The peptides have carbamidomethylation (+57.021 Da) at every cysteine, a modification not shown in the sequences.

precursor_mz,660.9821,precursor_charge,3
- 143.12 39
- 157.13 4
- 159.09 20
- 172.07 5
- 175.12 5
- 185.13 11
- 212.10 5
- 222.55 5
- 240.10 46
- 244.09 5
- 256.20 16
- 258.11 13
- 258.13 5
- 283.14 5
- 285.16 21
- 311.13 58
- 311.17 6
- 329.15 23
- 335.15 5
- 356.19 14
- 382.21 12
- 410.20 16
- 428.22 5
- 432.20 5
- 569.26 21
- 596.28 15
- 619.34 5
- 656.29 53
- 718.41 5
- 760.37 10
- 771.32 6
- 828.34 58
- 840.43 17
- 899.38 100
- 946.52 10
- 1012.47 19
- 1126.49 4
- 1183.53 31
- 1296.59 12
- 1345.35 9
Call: EQAVWALGNIAGDSPHCR - confident, 99%
Mods: only the fixed ones | Chemical formula: C84H129N27O27S | Calculated mass: 1979.9272 Da | Share of listed intensity explained: 78% | Organism: Verticillium dahliae | Observed mass: 1979.924 Da
Fragment annotation:
* 157.13 = internal-AL-CO
* 159.09 = imm W
* 172.07 = internal-GN
* 175.12 = y1
* 185.13 = internal-AL
* 240.10 = b2-H2O
* 244.09 = internal-AGD
* 258.11 = b2
* 285.16 = internal-LGN
* 311.13 = b3-H2O
* 329.15 = b3
* 335.15 = y2
* 356.19 = internal-ALGN
* 410.20 = b4-H2O
* 569.26 = y4
* 596.28 = b5-H2O
* 656.29 = y5
* 771.32 = y6
* 828.34 = y7
* 899.38 = y8
* 1012.47 = y9
* 1126.49 = y10
* 1183.53 = y11
* 1296.59 = y12

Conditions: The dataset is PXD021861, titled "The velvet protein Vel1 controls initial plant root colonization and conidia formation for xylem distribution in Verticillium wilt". Sample origin: Verticillium dahliae JR2. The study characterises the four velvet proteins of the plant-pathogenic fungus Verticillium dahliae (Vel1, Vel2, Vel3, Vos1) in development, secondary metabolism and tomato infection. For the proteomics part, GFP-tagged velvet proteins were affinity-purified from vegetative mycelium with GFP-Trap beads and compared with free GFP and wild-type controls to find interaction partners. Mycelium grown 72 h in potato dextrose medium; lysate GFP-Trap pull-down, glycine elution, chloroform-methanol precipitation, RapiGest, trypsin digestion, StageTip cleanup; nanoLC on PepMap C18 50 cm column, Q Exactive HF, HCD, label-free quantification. Sample details: strain: JR2; material: mycelium; medium: potato dextrose medium; time: 72 h growth; extract: GFP-Trap affinity pull-down. Peptides were generated by digestion with trypsin. The measurements were made on Q Exactive HF. Where isotope peaks gave a fragment's charge, it was converted to its singly charged m/z.